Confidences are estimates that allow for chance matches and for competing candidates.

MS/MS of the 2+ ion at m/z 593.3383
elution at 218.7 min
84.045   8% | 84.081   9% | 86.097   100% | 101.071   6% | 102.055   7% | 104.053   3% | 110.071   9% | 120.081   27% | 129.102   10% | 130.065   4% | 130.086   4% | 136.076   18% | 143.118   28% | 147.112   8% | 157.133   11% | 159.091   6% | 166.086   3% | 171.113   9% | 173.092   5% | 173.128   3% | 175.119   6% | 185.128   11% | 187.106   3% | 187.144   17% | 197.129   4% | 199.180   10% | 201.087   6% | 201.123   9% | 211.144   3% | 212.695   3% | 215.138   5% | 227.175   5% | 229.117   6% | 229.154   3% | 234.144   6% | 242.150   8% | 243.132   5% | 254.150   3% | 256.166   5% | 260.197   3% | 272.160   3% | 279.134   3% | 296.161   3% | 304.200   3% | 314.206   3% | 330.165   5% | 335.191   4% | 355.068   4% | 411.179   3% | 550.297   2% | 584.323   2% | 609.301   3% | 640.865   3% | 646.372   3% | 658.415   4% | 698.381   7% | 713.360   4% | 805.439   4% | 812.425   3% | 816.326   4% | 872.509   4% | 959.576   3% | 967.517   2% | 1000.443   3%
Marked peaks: imm. L/I at 86.097; y1-H2O+ at 129.102; imm. K-NH3 at 84.081; imm. E-H2O at 84.045; y1+ at 147.112; a1+ at 102.055; b2+ at 201.087; a2+ at 173.092; y6+ at 658.415; y1-NH3+ at 130.086; y8+ at 872.509; y2+ at 260.197; b3-H2O+ at 296.161
Potential peptides:
1) EALDVLDAVLK, 99%
Modifications: none
Calculated monoisotopic mass: 1184.6653 Da
Precursor mass error: -2.7 ppm
Matched intensity: 36%
Cleavages seen: 5 of 10
Source protein: Small ribosomal subunit protein mS27 (MRPS27, A0A5F4W7Z9)
Position in protein: 383-393
Species: Callithrix jacchus
Residues the ladder does not order: E1-A2, D4-V5, L6-V9

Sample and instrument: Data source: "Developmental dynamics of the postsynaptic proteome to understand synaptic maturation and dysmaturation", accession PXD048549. The study's record names Callithrix jacchus and Mus musculus. Sample conditions: health: normal; time: adult; extract: postsynaptic density fraction. Enzymatic digestion was performed using trypsin. The measurements used Q Exactive HF-X as the mass spectrometer and HCD for fragmentation.